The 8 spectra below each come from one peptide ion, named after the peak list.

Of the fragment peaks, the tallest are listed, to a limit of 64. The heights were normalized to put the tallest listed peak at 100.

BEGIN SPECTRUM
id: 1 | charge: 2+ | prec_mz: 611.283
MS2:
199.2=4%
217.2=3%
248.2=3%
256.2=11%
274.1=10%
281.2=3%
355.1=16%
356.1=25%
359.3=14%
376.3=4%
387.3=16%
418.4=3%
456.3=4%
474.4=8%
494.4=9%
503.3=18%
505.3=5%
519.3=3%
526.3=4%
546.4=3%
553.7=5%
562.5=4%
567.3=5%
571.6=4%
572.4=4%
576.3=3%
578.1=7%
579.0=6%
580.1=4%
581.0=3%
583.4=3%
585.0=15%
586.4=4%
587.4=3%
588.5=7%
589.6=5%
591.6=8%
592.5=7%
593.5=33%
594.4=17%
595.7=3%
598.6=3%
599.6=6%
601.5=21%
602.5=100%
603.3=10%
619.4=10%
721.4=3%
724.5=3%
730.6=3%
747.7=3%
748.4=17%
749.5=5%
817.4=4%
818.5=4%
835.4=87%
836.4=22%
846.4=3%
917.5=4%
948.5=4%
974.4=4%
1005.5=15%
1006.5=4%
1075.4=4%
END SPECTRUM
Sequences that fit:
1. DTGLSENEQTK [confident]
Monoisotopic mass: 1220.5521 Da
Intensity explained: 60%
Bond coverage: 9 of 10
Peak identities: 248.2 = y2+; 376.3 = y3+; 505.3 = y4+; 619.4 = y5+; 748.4 = y6+; 835.4 = y7+; 948.5 = y8+; 1005.5 = y9+; 503.3 = y9++; 217.2 = b2+; 274.1 = b3+; 387.3 = b4+; 474.4 = b5+; 846.4 = b8+; 974.4 = b9+; 1075.4 = b10+; 817.4 = y7-H2O+; 494.4 = y9-H2O++; 199.2 = b2-H2O+; 256.2 = b3-H2O+; 456.3 = b5-H2O+; 359.3 = a4+ or y3-NH3+; 602.5 = precursor-H2O++; 749.5 = y6+ isotope; 836.4 = y7+ isotope; 1006.5 = y9+ isotope

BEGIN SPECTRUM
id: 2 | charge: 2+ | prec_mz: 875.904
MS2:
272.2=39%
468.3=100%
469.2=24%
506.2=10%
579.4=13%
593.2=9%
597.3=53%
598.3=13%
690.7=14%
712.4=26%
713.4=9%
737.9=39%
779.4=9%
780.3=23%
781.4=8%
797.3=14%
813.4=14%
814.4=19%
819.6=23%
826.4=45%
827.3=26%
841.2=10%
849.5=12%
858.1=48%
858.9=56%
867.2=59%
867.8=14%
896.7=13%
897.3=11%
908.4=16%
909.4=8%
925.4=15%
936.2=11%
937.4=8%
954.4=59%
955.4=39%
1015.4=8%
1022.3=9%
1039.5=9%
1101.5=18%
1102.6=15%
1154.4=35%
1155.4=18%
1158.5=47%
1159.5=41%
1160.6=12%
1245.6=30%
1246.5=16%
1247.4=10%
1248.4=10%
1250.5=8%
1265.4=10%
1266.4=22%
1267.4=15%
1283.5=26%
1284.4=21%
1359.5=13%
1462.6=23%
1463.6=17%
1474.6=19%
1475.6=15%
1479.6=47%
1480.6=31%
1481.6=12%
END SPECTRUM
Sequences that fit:
1. IYDNSGFQNDEPVPR [confident]
Monoisotopic mass: 1749.7958 Da
Intensity explained: 78%
Bond coverage: 12 of 14
Peak identities: 272.2 = y2+; 468.3 = y4+; 597.3 = y5+; 712.4 = y6+; 826.4 = y7+; 954.4 = y8+; 1101.5 = y9+; 1158.5 = y10+; 1245.6 = y11+; 1359.5 = y12+; 1474.6 = y13+; 737.9 = y13++; 819.6 = y14++; 506.2 = b4+; 593.2 = b5+; 797.3 = b7+; 925.4 = b8+; 1039.5 = b9+; 1154.4 = b10+; 1283.5 = b11+; 1479.6 = b13+; 780.3 = b7-NH3+; 1022.3 = b9-NH3+; 1265.4 = b11-H2O+; 1266.4 = b11-NH3+; 1462.6 = b13-NH3+; 897.3 = a8+; 867.2 = precursor-H2O++; 469.2 = y4+ isotope; 598.3 = y5+ isotope; 713.4 = y6+ isotope; 781.4 = b7-NH3+ isotope; 827.3 = y7+ isotope; 955.4 = y8+ isotope; 1102.6 = y9+ isotope; 1155.4 = b10+ isotope; 1159.5 = y10+ isotope; 1246.5 = y11+ isotope; 1267.4 = b11-NH3+ isotope; 1284.4 = b11+ isotope; 1463.6 = b13-NH3+ isotope; 1475.6 = y13+ isotope; 1480.6 = b13+ isotope

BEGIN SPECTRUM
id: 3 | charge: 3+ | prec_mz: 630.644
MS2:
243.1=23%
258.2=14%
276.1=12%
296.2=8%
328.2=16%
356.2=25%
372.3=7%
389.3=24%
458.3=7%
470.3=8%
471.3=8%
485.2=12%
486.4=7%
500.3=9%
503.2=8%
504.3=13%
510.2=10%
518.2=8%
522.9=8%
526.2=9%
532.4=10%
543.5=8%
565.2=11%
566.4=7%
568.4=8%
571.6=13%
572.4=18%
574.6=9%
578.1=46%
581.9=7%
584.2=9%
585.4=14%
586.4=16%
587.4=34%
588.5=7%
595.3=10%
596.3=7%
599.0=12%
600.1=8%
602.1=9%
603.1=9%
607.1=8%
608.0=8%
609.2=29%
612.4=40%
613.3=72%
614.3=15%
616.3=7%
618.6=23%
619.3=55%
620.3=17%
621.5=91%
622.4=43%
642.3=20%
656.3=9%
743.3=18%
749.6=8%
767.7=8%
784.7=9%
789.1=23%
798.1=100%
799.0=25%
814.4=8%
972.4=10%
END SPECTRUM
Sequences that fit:
1. ASHPGQQVLGTASADHSAR [confident]
Monoisotopic mass: 1888.9140 Da
Intensity explained: 24%
Bond coverage: 11 of 18
Peak identities: 470.3 = y4+; 585.4 = y5+; 656.3 = y6+; 743.3 = y7+; 372.3 = y7++; 814.4 = y8+; 458.3 = y9++; 972.4 = y10+; 543.5 = y11++; 749.6 = y15++; 798.1 = y16++; 607.1 = y18+++; 296.2 = b3+; 574.6 = b12++; 568.4 = y5-NH3+; 578.1 = y17+++ or b6+

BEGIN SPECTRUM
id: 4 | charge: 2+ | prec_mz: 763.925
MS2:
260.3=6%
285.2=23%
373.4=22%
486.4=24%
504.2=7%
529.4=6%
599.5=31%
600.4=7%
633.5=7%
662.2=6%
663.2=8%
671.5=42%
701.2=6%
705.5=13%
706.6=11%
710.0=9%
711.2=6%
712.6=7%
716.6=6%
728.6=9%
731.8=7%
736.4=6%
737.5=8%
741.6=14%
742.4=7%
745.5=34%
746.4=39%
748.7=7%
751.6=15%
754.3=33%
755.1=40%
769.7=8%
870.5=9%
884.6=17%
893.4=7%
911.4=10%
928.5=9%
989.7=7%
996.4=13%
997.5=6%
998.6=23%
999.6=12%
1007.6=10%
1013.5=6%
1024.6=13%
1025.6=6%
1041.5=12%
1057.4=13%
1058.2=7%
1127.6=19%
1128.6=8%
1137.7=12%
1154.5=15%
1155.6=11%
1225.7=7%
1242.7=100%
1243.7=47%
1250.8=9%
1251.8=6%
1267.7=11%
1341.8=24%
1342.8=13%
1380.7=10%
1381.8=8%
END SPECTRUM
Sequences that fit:
1. NAVDENDGILLLLK [confident]
Monoisotopic mass: 1525.8352 Da
Intensity explained: 64%
Bond coverage: 12 of 13
Peak identities: 260.3 = y2+; 373.4 = y3+; 486.4 = y4+; 599.5 = y5+; 712.6 = y6+; 769.7 = y7+; 884.6 = y8+; 998.6 = y9+; 1127.6 = y10+; 1242.7 = y11+; 1341.8 = y12+; 671.5 = y12++; 285.2 = b3+; 529.4 = b5+; 928.5 = b9+; 1041.5 = b10+; 1154.5 = b11+; 1267.7 = b12+; 1380.7 = b13+; 1225.7 = y11-NH3+; 911.4 = b9-NH3+; 1024.6 = b10-NH3+; 1137.7 = b11-NH3+; 1013.5 = a10+; 755.1 = precursor-H2O++; 600.4 = y5+ isotope; 999.6 = y9+ isotope; 1025.6 = b10-NH3+ isotope; 1128.6 = y10+ isotope; 1155.6 = b11+ isotope; 1243.7 = y11+ isotope; 1342.8 = y12+ isotope; 1381.8 = b13+ isotope

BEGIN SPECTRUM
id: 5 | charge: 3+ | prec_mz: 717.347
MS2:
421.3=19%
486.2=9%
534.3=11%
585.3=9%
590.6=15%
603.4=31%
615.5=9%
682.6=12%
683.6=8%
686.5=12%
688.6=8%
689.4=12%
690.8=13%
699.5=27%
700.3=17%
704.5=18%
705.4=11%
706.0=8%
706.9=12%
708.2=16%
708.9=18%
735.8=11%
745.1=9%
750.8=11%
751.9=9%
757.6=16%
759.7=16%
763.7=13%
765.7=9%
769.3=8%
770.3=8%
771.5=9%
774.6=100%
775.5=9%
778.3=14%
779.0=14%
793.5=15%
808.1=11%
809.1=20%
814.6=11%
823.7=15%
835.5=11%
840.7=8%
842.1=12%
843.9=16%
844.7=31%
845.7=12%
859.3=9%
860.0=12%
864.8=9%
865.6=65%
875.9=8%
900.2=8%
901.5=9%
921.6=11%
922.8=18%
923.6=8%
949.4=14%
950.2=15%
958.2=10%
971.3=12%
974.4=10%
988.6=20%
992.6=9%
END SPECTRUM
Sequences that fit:
1. TTMVAVTPEEVAQC(cam)VLDMR [confident]
Monoisotopic mass: 2149.0217 Da
Intensity explained: 36%
Bond coverage: 9 of 18
Peak identities: 421.3 = y3+; 534.3 = y4+; 793.5 = y6+; 921.6 = y7+; 992.6 = y8+; 774.6 = y13++; 603.4 = b6+; 704.5 = b7+; 759.7 = b14++; 809.1 = b15++; 865.6 = b16++; 988.6 = b18++; 585.3 = b6-H2O+

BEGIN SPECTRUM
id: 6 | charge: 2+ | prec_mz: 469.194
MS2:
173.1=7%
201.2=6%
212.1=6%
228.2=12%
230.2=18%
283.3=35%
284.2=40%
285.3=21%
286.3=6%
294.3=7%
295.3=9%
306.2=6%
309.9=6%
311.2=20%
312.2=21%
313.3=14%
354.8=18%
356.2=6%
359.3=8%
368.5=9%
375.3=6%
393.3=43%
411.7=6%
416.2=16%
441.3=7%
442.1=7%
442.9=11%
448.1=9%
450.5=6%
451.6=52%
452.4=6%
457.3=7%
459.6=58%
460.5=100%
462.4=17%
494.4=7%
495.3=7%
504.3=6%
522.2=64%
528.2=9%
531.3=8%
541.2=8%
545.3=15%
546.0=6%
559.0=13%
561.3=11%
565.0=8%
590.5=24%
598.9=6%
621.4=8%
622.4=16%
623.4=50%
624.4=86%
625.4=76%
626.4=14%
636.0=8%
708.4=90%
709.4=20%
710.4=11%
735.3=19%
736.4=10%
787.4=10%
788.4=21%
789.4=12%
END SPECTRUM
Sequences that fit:
1. DNWESMR [confident]
Monoisotopic mass: 936.3760 Da
Intensity explained: 35%
Bond coverage: 5 of 6
Peak identities: 306.2 = y2+; 393.3 = y3+; 522.2 = y4+; 708.4 = y5+; 354.8 = y5++; 411.7 = y6++; 230.2 = b2+; 416.2 = b3+; 545.3 = b4+; 375.3 = y3-H2O+; 504.3 = y4-H2O+; 212.1 = b2-H2O+; 528.2 = b4-NH3+; 735.3 = a6+; 460.5 = precursor-H2O++; 709.4 = y5+ isotope

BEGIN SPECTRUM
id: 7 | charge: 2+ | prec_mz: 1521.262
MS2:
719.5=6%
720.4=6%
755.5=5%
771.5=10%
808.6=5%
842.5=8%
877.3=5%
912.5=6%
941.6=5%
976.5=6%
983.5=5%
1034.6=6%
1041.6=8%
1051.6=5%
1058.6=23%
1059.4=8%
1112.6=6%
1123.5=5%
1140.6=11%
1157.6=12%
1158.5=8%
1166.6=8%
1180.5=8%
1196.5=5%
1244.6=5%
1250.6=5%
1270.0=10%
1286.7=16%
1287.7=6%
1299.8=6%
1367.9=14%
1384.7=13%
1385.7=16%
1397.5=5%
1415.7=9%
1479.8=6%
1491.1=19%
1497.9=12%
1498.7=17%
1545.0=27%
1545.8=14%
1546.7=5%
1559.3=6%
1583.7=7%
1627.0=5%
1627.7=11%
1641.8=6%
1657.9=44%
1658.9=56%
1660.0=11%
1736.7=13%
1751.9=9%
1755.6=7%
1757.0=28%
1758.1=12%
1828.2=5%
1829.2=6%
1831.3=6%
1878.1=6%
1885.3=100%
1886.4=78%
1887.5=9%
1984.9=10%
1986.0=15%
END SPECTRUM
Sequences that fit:
1. AYNMQEYSAVGAVIEEDLSEAELIIGVK [probable]
Monoisotopic mass: 3040.4951 Da
Intensity explained: 65%
Bond coverage: 9 of 27
Peak identities: 771.5 = y7+; 842.5 = y8+; 1286.7 = y12+; 1415.7 = y13+; 1545.0 = y14+; 1657.9 = y15+; 1757.0 = y16+; 1828.2 = y17+; 1885.3 = y18+; 1157.6 = b10+; 1384.7 = b13+; 1497.9 = b14+; 1627.0 = b15+; 719.5 = b6-H2O+; 720.4 = b6-NH3+; 1140.6 = b10-NH3+; 1196.5 = b11-H2O+; 1367.9 = b13-NH3+; 1479.8 = b14-H2O+; 1058.6 = y10+ or b9+; 1158.5 = b10+ isotope; 1287.7 = y12+ isotope; 1545.8 = y14+ isotope; 1658.9 = y15+ isotope; 1758.1 = y16+ isotope; 1829.2 = y17+ isotope; 1886.4 = y18+ isotope

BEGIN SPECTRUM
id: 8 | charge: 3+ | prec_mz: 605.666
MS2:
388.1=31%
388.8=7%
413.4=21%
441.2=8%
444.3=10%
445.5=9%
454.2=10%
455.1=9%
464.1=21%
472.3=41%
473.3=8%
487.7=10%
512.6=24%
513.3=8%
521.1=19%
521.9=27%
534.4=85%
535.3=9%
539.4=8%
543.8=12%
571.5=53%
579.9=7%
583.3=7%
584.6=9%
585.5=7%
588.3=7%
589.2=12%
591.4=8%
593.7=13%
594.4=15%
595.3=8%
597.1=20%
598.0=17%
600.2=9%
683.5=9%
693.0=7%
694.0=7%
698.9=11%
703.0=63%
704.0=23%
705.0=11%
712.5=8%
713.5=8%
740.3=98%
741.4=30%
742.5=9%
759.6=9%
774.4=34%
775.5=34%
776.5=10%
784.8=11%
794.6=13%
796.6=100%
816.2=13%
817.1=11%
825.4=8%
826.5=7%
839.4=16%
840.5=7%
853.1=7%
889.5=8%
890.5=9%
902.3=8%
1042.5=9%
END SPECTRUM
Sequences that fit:
1. RILEAELTDPSASAITK [probable]
Monoisotopic mass: 1813.9785 Da
Intensity explained: 17%
Bond coverage: 5 of 16
Peak identities: 774.4 = y8+; 388.1 = y8++; 889.5 = y9+; 583.3 = b5+; 712.5 = b6+; 825.4 = b7+; 413.4 = b7++; 464.1 = b8++; 521.1 = b9++; 683.5 = b13-H2O++; 775.5 = b15-H2O++

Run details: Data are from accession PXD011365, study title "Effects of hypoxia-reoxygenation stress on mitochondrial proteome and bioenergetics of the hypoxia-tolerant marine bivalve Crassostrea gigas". The sample was taken from Magallana gigas. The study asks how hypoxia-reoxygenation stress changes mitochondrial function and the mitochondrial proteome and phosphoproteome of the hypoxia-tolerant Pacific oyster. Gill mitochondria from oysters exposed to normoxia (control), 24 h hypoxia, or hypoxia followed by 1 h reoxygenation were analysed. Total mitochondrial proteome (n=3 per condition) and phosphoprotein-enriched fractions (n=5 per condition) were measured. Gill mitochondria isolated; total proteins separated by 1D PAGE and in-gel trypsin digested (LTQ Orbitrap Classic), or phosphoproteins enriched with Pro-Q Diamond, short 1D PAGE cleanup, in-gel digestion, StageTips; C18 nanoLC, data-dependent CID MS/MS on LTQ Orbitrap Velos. The digesting enzyme was trypsin. Fragment tolerance: 0.5 m/z.